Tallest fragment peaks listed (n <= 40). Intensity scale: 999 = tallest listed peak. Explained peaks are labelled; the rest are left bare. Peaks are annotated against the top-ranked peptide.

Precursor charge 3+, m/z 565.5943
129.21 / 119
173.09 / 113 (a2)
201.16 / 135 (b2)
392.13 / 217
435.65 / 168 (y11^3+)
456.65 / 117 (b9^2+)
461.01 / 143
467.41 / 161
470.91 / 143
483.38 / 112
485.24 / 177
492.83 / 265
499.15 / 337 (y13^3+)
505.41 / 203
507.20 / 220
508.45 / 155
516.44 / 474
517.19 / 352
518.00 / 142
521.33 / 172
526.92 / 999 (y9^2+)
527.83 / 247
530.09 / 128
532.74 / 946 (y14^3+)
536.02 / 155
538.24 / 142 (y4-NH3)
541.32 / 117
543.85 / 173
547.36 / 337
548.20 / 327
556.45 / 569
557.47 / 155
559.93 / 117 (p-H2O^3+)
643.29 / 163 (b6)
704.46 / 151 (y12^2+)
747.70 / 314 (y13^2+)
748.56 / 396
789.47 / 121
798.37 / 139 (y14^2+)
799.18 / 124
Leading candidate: VTSCHDPGDVEHSRR
Match probability: 0.90
Modified residues: none; Elemental formula: C67H107N25O25S; Calculated monoisotopic mass: 1693.7591 Da; Error: +1.2 ppm; Explained intensity: 39%; Backbone bonds with an ion: 6 of 14; Protein: Seizure protein 6 homolog (SEZ6, Q53EL9); Protein positions: 768-782; Species: Homo sapiens; Measured neutral mass: 1693.761 Da; Order not fixed by the main ion series: H5-D6, P7-D9, V10-R15

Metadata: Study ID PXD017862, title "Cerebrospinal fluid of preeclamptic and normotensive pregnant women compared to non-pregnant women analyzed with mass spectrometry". Species: Homo sapiens. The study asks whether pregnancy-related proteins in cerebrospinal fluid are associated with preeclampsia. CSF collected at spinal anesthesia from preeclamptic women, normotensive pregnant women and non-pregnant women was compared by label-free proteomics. The sample: material: cerebrospinal fluid. Protease for the digest: trypsin. Acquisition: HCD on Orbitrap Fusion Lumos. Expect fragment mass errors of up to 0.5 m/z.